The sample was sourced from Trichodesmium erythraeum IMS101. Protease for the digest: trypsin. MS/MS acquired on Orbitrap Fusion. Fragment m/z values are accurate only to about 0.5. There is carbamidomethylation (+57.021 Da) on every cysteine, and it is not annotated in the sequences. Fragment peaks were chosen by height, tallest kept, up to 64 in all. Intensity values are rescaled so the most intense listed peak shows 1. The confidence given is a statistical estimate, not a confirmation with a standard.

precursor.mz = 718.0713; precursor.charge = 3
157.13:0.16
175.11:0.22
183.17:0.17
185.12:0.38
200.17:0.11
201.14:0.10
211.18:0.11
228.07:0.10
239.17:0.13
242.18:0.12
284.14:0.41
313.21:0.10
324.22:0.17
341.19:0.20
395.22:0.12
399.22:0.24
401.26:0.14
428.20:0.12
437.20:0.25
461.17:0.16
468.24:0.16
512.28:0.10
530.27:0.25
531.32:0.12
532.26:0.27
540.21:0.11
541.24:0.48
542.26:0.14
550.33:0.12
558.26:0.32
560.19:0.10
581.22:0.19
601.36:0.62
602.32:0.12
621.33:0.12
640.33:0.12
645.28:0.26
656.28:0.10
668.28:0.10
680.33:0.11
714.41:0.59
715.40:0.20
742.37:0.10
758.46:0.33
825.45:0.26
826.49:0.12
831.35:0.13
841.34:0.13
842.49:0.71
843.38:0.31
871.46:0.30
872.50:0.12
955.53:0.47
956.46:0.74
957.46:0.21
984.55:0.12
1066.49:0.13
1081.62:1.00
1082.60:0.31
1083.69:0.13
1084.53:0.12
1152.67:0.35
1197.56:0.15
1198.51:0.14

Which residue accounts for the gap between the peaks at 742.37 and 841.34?
Observed difference: 98.97. Matching residue: valine (V). Residue mass: 99.07.

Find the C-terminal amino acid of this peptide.
It is arginine (R).

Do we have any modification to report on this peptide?
The answer is no.

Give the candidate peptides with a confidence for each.
1) KSDNLPSVDLQLQLAELIR: 0.99

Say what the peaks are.
175.11 y1+ | 401.26 y3+ | 530.27 y4+ | 601.36 y5+ | 714.41 y6+ | 842.49 y7+ | 955.53 y8+ | 558.26 b5+ | 742.37 b7+ | 841.34 b8+ | 956.46 b9+ | 1197.56 b11+ | 157.13 y1-H2O+ | 512.28 y4-H2O+ | 825.45 y7-NH3+ | 428.20 b4-NH3+ | 540.21 b5-H2O+ | 541.24 b5-NH3+ | 656.28 y11++ or b12++ | 602.32 y5+ M+1 | 715.40 y6+ M+1 | 826.49 y7-NH3+ M+1 | 843.38 y7+ M+1 | 957.46 b9+ M+1

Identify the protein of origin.
RfaE bifunctional protein (Tery_3495, Q10YT9), residues 145 to 163.

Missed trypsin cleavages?
1 in total, after K1.